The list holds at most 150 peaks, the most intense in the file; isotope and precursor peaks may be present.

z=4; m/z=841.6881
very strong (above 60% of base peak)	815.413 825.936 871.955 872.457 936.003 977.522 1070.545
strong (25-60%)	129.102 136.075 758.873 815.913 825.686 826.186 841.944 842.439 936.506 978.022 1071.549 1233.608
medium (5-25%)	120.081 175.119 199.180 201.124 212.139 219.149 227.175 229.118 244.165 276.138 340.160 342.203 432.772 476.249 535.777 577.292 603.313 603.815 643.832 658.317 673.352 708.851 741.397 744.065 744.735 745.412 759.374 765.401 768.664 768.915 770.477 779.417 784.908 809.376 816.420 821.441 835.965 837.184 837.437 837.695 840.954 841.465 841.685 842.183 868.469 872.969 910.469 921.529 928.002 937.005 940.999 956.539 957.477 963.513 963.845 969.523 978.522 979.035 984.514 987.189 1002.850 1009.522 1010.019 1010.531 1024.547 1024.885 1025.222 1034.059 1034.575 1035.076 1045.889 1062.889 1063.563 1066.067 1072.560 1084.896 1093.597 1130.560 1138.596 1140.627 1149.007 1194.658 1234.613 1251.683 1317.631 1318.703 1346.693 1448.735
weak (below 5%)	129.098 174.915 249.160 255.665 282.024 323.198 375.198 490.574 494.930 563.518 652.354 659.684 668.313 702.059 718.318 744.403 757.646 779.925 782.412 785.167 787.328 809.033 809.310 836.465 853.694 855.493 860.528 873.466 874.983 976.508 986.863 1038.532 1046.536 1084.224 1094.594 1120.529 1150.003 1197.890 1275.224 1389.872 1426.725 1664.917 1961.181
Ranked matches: {"LDLAGRDLTDYLM[Oxidation]KILTERGYSFVTTAER": 0.99}
Chemical formula: C148H239N39O48S; Monoisotopic mass: 3362.7180 Da; Bonds covered: 20 of 28
Marked peaks:
F immonium	120.08
Y immonium	136.08
y1	175.12
int IL-CO	199.18
a2	201.12
int IL	227.18
b2	229.12
int M[Oxidation]K	276.14
b3	342.20
y3	375.20
y4	476.25
b10²⁺	535.78
y5	577.29
y11²⁺	643.83
y17³⁺	673.35
b7	741.40
b19³⁺	745.41
y13²⁺	758.87
y13²⁺ M+1	759.37
y19³⁺	765.40
y14²⁺	815.41
y14²⁺ M+1	815.91
y14²⁺ M+2	816.42
precursor-CH4SO⁴⁺	825.69
precursor-CH4SO⁴⁺ M+1	825.94
precursor-CH4SO⁴⁺ M+2	826.19
precursor-H2O⁴⁺	837.18
y21³⁺	837.44
precursor⁴⁺	841.69
y15²⁺	871.96
y15²⁺ M+1	872.46
y8	910.47
y16²⁺	936.00
y16²⁺ M+1	936.51
y16²⁺ M+2	937.01
b25³⁺	963.51
b25³⁺ M+1	963.85
y17-CH4SO²⁺	977.52
y17-CH4SO²⁺ M+1	978.02
y17-CH4SO²⁺ M+2	978.52
y25³⁺	984.51
y17²⁺	1009.52
y17²⁺ M+1	1010.02
y18-CH4SO²⁺	1034.06
y27³⁺	1045.89
y18²⁺	1066.07
b10	1070.55
b10 M+1	1071.55
b10 M+2	1072.56
y28³⁺	1084.22
y10	1130.56
y19-H2O²⁺	1138.60
b11	1233.61
b11 M+1	1234.61
a12	1318.70
b12	1346.69

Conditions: This one is from Homo sapiens. Conditions of this sample: clinical group: histologically normal; time: fetal; material: heart; extract: basic reversed-phase peptide fractionation; method: basic reversed-phase fractionation, LTQ Orbitrap Elite; fraction: 15. Enzymatic digestion was performed using trypsin. Fragmentation used: HCD.